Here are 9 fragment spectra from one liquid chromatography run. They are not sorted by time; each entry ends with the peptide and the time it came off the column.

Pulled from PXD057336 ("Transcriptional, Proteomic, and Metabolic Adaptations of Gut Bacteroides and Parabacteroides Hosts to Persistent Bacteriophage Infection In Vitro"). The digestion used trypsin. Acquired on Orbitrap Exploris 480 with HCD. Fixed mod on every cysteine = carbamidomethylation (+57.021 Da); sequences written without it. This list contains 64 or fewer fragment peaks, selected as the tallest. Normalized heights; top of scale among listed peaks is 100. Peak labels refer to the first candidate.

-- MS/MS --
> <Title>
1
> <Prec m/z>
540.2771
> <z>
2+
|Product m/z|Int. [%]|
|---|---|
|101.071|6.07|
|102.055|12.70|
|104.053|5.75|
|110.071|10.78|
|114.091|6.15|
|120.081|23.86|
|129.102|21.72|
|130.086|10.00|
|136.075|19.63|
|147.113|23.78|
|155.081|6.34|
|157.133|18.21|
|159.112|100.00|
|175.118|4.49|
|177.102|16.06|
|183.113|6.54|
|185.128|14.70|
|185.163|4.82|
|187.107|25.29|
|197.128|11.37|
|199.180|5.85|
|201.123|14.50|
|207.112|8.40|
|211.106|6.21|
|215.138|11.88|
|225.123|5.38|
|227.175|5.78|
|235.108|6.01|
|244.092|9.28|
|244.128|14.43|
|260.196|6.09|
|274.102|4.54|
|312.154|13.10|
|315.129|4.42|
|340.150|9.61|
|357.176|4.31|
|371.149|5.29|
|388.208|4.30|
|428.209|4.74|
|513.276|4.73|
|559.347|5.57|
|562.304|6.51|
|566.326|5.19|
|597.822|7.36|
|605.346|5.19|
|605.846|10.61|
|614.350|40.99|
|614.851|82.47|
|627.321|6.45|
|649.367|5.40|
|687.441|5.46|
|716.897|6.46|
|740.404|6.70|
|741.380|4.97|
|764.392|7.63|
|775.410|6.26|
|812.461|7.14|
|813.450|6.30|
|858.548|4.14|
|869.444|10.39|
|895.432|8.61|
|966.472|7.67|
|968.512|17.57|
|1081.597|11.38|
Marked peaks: {"y1": 147.11, "y2": 260.20, "y6": 649.37, "y7": 764.39, "y8": 895.43, "y9": 966.47, "b2": 185.13, "y1-H2O": 129.10, "y1-NH3": 130.09, "a2": 157.13, "M immonium": 104.05, "F immonium": 120.08}
Proposed peptide: IAMDAGNFLK (90%)
RT (min): 70.5

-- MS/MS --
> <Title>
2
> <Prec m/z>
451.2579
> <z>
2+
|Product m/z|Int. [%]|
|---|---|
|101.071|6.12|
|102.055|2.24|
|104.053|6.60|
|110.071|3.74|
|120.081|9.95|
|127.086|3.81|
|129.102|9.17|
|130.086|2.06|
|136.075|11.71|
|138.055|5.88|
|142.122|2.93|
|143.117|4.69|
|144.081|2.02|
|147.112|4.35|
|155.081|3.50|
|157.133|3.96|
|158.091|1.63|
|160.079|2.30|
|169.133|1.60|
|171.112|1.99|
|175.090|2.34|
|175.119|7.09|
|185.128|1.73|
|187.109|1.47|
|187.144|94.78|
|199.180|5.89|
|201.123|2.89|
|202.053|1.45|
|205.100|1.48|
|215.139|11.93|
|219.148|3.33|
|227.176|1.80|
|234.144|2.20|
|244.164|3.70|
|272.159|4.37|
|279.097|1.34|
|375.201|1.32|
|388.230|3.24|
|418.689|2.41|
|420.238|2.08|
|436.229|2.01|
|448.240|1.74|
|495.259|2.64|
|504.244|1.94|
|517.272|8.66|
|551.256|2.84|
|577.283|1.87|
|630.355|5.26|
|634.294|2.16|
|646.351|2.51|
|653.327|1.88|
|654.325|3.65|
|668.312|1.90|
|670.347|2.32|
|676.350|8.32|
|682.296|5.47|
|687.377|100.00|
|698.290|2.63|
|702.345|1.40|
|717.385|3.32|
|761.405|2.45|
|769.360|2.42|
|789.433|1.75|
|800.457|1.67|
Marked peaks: {"y1": 175.12, "y3": 388.23, "y4": 517.27, "y5": 630.36, "y6": 687.38, "y7": 800.46, "b2": 215.14, "b3": 272.16, "y1-NH3": 158.09, "y6-NH3": 670.35, "a2": 187.14, "a3": 244.16, "internal IG-CO": 143.12, "internal IG": 171.11, "E immonium": 102.06}
Proposed peptide: TIGIENVR (99%)
RT (min): 49.4

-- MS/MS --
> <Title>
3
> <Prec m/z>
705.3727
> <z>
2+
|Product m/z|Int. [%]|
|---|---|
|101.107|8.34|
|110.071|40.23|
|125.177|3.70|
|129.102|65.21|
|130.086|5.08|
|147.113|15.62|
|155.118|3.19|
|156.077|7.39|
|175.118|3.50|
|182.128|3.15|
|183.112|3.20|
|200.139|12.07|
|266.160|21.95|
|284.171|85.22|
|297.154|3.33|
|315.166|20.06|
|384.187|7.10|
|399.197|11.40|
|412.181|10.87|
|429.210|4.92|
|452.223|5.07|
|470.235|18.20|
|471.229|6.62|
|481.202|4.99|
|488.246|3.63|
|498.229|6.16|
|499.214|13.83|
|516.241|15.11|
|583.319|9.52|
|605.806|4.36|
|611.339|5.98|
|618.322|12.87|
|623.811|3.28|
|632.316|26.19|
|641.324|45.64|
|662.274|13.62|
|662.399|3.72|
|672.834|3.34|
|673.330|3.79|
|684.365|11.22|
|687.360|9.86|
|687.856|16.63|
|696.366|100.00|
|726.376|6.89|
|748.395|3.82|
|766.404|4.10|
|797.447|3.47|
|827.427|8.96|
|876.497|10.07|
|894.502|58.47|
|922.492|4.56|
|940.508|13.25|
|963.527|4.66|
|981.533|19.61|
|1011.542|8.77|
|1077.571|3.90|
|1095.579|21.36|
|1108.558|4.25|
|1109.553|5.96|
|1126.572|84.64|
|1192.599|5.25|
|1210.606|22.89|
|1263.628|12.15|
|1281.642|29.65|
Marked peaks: {"y1": 147.11, "y2": 284.17, "y3": 399.20, "y4": 470.24, "y5": 583.32, "y6": 684.37, "y7": 797.45, "y8": 894.50, "y9": 981.53, "y10": 1095.58, "y11": 1210.61, "y11(2+)": 605.81, "y12": 1281.64, "y12(2+)": 641.32, "b2": 200.14, "b3": 315.17, "b4": 429.21, "b5": 516.24, "b7": 726.38, "b8": 827.43, "b9": 940.51, "b10": 1011.54, "b11": 1126.57, "b12": 1263.63, "b12(2+)": 632.32, "y1-H2O": 129.10, "y1-NH3": 130.09, "y2-H2O": 266.16, "y4-H2O": 452.22, "y8-H2O": 876.50, "y9-H2O": 963.53, "y10-H2O": 1077.57, "y11-H2O": 1192.60, "b2-H2O": 182.13, "b2-NH3": 183.11, "b3-H2O": 297.15, "b4-NH3": 412.18, "b5-H2O": 498.23, "b5-NH3": 499.21, "b9-H2O": 922.49, "b11-H2O": 1108.56, "b11-NH3": 1109.55, "b12-NH3(2+)": 623.81, "a1": 101.11, "a5": 488.25, "parent-H2O(2+)": 696.37, "internal PLTIAD": 611.34, "H immonium": 110.07}
Proposed peptide: KADNSPLTIADHK (99%)
RT (min): 39.3

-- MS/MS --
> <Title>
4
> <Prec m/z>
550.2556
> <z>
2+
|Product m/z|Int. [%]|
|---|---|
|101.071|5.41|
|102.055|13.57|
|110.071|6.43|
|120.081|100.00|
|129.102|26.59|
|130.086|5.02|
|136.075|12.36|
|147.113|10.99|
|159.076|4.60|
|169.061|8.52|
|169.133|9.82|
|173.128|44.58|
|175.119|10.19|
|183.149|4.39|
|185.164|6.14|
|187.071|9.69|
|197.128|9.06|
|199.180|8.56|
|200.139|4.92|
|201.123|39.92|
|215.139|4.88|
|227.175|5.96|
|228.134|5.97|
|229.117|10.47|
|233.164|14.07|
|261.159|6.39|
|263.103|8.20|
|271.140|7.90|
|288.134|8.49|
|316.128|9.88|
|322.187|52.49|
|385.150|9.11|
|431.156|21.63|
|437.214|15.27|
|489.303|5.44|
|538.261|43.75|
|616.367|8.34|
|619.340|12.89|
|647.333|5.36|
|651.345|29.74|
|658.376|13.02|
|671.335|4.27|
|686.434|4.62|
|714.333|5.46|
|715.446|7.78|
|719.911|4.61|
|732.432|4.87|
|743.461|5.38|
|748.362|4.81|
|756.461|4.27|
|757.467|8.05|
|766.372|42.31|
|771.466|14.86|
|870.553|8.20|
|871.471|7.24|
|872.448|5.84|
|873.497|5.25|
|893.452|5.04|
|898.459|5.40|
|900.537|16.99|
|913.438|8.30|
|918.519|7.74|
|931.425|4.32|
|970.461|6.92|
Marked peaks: {"y1": 175.12, "y2": 322.19, "y3": 437.21, "y4": 538.26, "y5": 651.35, "y6": 766.37, "y7": 913.44, "y8": 970.46, "b2": 187.07, "y6-H2O": 748.36, "b2-H2O": 169.06, "b3-H2O": 316.13, "b4-H2O": 431.16, "a1": 102.06, "a2": 159.08, "internal LT-H2O": 197.13, "internal DL-CO": 201.12, "internal LT": 215.14, "internal DL": 229.12, "internal FD": 263.10, "F immonium": 120.08}
Proposed peptide: EGFDLTDFR (99%)
RT (min): 81.7

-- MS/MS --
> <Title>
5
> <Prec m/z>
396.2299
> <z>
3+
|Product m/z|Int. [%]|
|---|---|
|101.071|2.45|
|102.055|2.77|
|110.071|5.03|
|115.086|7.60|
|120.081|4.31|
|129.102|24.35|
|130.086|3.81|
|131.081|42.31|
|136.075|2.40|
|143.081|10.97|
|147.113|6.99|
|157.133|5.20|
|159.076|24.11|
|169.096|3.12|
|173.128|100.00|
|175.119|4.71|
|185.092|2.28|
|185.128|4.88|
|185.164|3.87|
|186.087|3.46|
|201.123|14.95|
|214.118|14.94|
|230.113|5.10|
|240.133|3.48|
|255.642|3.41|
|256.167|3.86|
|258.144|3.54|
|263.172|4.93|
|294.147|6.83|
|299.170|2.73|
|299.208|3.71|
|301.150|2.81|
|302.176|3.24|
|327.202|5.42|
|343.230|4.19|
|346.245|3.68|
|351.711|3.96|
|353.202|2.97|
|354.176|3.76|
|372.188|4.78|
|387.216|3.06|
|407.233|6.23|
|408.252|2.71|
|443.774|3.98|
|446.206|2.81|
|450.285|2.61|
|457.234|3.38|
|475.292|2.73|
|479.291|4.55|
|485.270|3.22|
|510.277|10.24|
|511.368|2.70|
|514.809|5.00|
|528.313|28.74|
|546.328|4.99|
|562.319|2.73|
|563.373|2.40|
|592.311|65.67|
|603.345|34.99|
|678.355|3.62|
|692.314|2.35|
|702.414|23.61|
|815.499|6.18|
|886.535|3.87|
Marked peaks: {"y1": 147.11, "y3": 346.25, "y4": 475.29, "y5": 546.33, "y6": 603.35, "y6(2+)": 302.18, "y7": 702.41, "y7(2+)": 351.71, "y8": 815.50, "y8(2+)": 408.25, "y9": 886.54, "y9(2+)": 443.77, "y10(2+)": 479.29, "y11(2+)": 514.81, "b2": 159.08, "b3": 230.11, "b4": 301.15, "b5": 372.19, "b6": 485.27, "y1-H2O": 129.10, "y1-NH3": 130.09, "y2-NH3": 201.12, "y5-H2O": 528.31, "b5-H2O": 354.18, "a2": 131.08, "internal AA-CO": 115.09, "internal AA": 143.08, "internal AL-CO": 157.13, "internal AL": 185.13, "internal AAA": 214.12, "internal EK-H2O": 240.13, "internal AAL": 256.17, "internal EK": 258.14, "internal AAAL": 327.20, "E immonium": 102.06}
Proposed peptide: SAAAALVGAEKAK (99%)
RT (min): 40.3

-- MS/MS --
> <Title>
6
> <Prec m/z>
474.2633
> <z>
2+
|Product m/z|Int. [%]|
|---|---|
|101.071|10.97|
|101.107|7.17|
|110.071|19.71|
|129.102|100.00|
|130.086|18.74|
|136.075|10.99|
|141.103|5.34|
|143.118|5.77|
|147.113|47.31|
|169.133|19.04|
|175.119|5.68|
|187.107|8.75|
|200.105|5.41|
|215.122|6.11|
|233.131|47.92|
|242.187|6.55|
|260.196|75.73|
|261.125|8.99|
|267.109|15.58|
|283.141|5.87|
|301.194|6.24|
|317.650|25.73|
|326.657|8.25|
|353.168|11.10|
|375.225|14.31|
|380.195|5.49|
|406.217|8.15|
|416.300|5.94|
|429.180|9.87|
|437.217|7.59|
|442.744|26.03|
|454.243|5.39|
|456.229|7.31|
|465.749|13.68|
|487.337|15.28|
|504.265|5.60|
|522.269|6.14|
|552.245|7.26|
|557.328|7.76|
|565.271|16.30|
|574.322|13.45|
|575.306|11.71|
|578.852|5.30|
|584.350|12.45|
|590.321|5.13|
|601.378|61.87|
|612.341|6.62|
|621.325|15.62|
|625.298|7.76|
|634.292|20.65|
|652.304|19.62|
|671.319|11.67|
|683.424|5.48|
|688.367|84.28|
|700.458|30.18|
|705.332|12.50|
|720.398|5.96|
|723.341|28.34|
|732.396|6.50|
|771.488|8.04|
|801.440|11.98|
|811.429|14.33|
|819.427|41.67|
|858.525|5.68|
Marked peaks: {"y1": 147.11, "y2": 260.20, "y3": 375.23, "y4": 504.27, "y5": 575.31, "y7": 819.43, "y1-H2O": 129.10, "y1-NH3": 130.09, "y2-H2O": 242.19, "a1": 101.11, "parent-NH3(2+)": 465.75}
Proposed peptide: KMLAEDLK (99%)
Likely also present: HEIGQSAVNALRK (3+), giving b2 267.11, b3 380.20, y3 416.30, b4 437.22, y4 487.34, b5 565.27, y5 601.38, b6 652.30, b7 723.34
RT (min): 40.9

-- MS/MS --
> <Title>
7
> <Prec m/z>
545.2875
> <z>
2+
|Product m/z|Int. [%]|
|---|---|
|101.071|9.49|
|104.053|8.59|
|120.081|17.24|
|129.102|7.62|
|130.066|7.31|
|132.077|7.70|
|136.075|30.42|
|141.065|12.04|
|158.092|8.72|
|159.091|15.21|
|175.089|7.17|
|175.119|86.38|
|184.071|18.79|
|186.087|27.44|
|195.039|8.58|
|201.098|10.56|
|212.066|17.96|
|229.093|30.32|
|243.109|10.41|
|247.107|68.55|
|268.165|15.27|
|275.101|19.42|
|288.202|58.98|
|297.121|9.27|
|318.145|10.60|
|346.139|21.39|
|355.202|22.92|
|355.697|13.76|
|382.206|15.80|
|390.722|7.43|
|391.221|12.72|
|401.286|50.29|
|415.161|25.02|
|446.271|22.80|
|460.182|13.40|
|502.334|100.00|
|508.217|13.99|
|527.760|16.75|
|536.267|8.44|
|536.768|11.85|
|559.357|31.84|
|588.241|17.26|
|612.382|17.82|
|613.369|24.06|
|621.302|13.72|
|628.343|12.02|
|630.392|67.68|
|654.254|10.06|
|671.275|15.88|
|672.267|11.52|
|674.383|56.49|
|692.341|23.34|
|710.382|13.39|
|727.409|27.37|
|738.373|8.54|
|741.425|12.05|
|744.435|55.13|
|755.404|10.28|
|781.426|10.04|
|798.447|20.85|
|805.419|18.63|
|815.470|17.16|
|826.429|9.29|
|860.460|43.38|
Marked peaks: {"y1": 175.12, "y2": 288.20, "y3": 401.29, "y4": 502.33, "y5": 630.39, "y6": 744.44, "y7": 815.47, "b2": 275.10, "b3": 346.14, "b4": 460.18, "b5": 588.24, "y1-NH3": 158.09, "y5-H2O": 612.38, "y5-NH3": 613.37, "y6-NH3": 727.41, "y7-NH3": 798.45, "b6-H2O": 671.28, "b6-NH3": 672.27, "a2": 247.11, "a3": 318.15, "parent-NH3(2+)": 536.77, "internal AN": 186.09, "internal NQ": 243.11, "Q immonium": 101.07, "Y immonium": 136.08}
Proposed peptide: (pyro)-QYANQTLLR (99%)
Likely also present: ATILALGEM(ox)R (2+), giving y4 508.22, y5 621.30, y6 692.34, y7 805.42
RT (min): 71.1

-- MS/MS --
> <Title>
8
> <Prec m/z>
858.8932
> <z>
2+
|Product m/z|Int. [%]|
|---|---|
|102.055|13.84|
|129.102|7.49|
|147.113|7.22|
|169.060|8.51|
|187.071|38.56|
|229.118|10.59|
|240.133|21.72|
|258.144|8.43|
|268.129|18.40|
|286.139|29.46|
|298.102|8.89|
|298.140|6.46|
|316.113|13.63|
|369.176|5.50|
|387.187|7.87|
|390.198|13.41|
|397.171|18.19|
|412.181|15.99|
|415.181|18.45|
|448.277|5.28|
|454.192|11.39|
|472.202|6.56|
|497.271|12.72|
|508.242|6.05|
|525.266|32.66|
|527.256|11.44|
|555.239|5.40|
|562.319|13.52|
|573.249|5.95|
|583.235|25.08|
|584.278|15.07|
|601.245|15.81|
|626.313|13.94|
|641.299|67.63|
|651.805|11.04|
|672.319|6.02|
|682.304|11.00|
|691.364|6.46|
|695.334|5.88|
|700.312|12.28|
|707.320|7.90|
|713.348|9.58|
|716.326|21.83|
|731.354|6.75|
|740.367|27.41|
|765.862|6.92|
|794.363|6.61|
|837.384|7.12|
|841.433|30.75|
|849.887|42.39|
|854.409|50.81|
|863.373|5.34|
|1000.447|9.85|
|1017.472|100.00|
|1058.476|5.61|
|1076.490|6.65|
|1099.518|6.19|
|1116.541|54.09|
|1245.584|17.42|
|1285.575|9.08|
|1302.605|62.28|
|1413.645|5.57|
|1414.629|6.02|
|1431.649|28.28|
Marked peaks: {"y1": 147.11, "y3": 390.20, "y4": 527.26, "y5": 584.28, "y6": 641.30, "y7": 740.37, "y8": 854.41, "y9": 1017.47, "y10": 1116.54, "y11": 1245.58, "y12": 1302.61, "y12(2+)": 651.81, "y13": 1431.65, "y13(2+)": 716.33, "y14(2+)": 765.86, "b2": 187.07, "b3": 286.14, "b4": 415.18, "b5": 472.20, "b6": 601.25, "b7": 700.31, "b8": 863.37, "b10": 1076.49, "y1-H2O": 129.10, "y8-NH3": 837.38, "y9-NH3": 1000.45, "y10-NH3": 1099.52, "y12-NH3": 1285.58, "y13-H2O": 1413.65, "y13-NH3": 1414.63, "y13-H2O(2+)": 707.32, "b2-H2O": 169.06, "b3-H2O": 268.13, "b4-H2O": 397.17, "b5-H2O": 454.19, "b6-H2O": 583.24, "b7-H2O": 682.30, "b10-H2O": 1058.48, "a1": 102.06, "a3": 258.14, "a4": 387.19, "a6": 573.25, "a7": 672.32, "parent-H2O(2+)": 849.89, "internal VE": 229.12, "internal EGE-H2O": 298.10, "internal EGE": 316.11}
Proposed peptide: EGVEGEVYNVGGHNEK (99%)
RT (min): 44.4

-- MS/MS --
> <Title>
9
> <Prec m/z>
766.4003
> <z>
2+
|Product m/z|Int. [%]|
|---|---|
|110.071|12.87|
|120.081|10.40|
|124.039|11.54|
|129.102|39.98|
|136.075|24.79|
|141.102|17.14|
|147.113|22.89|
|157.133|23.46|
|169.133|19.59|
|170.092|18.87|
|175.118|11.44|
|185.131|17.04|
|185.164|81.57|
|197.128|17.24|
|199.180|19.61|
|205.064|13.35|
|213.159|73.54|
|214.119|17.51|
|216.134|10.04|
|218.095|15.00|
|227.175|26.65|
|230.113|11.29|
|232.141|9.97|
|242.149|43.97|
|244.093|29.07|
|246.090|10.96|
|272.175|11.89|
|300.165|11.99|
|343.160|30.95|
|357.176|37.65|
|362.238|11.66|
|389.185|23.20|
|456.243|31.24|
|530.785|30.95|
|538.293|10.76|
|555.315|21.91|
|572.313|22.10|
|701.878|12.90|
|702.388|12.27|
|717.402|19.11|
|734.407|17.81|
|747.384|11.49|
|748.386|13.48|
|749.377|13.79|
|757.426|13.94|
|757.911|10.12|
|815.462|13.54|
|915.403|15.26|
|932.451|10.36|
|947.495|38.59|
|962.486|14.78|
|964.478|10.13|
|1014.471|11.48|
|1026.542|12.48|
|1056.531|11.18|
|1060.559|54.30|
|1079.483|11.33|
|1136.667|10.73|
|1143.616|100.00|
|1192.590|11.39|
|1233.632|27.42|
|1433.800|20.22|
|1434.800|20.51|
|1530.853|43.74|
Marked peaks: {"y1": 175.12, "y2": 232.14, "y6": 747.38, "y8": 947.50, "y10": 1143.62, "y10(2+)": 572.31, "b2": 185.13, "b3": 242.15, "b4": 389.19, "a2": 157.13, "parent-CH4SO(2+)": 734.41}
Proposed peptide: AIGM(ox)PVSICELIGR (99%)
Likely also present: VIVNEIVPPEAGYINTIISKK (3+), giving y1 147.11, b2 213.16, y3 362.24, b5 555.32, y10 1136.67, y13 1433.80, y14 1530.85
RT (min): 97.3